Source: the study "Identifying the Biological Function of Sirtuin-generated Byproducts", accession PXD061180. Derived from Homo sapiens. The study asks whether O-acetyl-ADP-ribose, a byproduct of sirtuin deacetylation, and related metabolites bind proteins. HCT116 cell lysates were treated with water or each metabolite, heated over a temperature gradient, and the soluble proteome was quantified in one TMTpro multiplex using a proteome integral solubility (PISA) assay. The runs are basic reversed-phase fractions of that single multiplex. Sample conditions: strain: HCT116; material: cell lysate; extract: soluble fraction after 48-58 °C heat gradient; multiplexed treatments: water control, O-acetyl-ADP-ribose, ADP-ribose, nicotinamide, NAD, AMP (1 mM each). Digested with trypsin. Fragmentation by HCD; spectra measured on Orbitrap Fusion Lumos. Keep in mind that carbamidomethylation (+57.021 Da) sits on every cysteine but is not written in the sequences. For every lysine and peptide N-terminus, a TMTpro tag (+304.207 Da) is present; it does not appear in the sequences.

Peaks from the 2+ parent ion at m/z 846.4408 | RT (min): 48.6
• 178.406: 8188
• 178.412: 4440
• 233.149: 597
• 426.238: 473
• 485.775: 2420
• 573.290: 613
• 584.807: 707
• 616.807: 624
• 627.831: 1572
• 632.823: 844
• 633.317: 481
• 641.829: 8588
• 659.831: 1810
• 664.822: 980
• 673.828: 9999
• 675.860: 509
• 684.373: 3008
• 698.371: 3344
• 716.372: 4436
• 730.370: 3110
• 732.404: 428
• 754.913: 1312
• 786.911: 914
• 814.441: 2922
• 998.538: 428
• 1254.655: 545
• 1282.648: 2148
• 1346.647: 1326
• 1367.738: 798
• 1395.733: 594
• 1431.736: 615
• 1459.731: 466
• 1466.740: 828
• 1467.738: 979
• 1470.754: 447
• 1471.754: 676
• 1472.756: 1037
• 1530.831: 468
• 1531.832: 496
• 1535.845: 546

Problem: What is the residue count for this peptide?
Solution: Number of residues: 11.

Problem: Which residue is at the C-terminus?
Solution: T (threonine).

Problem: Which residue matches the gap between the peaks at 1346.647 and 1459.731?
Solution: The gap amounts to 113.084; the matching residue is leucine or isoleucine (L/I) at residue mass 113.084.

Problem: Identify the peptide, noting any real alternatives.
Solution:
#1 RFNEFM[Oxidation]SNILT: 99%

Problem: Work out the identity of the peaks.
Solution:
* 673.828 = b8²⁺
* 730.370 = b9²⁺
* 814.441 = prec-CH4SO²⁺
* 1282.648 = b8-CH4SO
* 1346.647 = b8
* 664.822 = b8-H2O²⁺
* 786.911 = b10²⁺
* 616.807 = b7²⁺
* 1431.736 = a9
* 573.290 = b6²⁺
* 233.149 = y2
* 1395.733 = b9-CH4SO
* 1459.731 = b9
* 998.538 = b5

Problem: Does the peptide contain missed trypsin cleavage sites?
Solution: Number missed: 1, directly after R1.

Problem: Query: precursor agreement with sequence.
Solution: That is an error of -0.2 ppm, since the calculated m/z is 846.4409.

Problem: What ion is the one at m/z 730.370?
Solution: m/z: 730.370 | Ion: b9²⁺ | Description: the first 9 residues (RFNEFMSNI), charge 2+

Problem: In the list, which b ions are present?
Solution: b5, b6, b7, b8, b9 and b10.